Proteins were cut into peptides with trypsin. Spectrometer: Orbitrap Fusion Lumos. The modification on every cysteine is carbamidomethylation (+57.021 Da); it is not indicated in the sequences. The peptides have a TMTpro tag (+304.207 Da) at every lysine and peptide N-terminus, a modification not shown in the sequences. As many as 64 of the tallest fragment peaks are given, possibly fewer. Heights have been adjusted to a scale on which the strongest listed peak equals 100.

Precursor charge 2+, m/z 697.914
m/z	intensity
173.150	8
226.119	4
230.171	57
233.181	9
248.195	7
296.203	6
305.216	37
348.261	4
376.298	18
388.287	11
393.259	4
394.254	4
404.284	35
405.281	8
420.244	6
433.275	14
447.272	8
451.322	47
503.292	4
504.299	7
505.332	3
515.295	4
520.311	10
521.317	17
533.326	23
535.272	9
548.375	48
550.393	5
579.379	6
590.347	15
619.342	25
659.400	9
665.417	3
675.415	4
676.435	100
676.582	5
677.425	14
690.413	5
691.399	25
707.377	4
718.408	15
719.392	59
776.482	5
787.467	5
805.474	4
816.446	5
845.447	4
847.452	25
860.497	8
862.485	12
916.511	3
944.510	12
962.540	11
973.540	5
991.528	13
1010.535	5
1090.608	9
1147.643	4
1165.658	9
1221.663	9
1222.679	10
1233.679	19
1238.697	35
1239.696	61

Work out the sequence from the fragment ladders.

The uncharged mass of the precursor at m/z 697.914 (2+) is 1393.813 Da.

Beginning at water plus a proton (19.018), read the y ions from the C-terminus:
y1 451.322: +432.304 = K(+304.21)
y2 579.379: +128.057 = Q
y3 676.435: +97.056 = P
y4 805.474: +129.039 = E
y5 862.485: +57.011 = G
y6 991.528: +129.043 = E
Going from the last y ion to the whole peptide (MH+): 403.29 = V with the terminal +304.21

b ions: N-terminus first, starting mass one proton (1.007):
b1 404.284: +403.277 = V with the terminal +304.21
b2 533.326: +129.042 = E
b3 590.347: +57.021 = G
b4 719.392: +129.045 = E
b5 816.446: +97.054 = P
b6 944.510: +128.064 = Q
Last b -> MH+ - H2O (whole peptide): 432.30 = K(+304.21)

Result: VEGEPQK, 1393.806 Da (calculated).

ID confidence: almost certain, 99%
Assigned peaks:
- 305.216: whole tag
- 404.284: b(1)
- 451.322: y(1)
- 505.332: a(2)
- 533.326: b(2)
- 579.379: y(2)
- 590.347: b(3)
- 659.400: y(3)-NH3
- 676.435: y(3)
- 691.399: a(4)
- 719.392: b(4)
- 787.467: y(4)-H2O
- 805.474: y(4)
- 816.446: b(5)
- 862.485: y(5)
- 916.511: a(6)
- 944.510: b(6)
- 973.540: y(6)-H2O
- 991.528: y(6)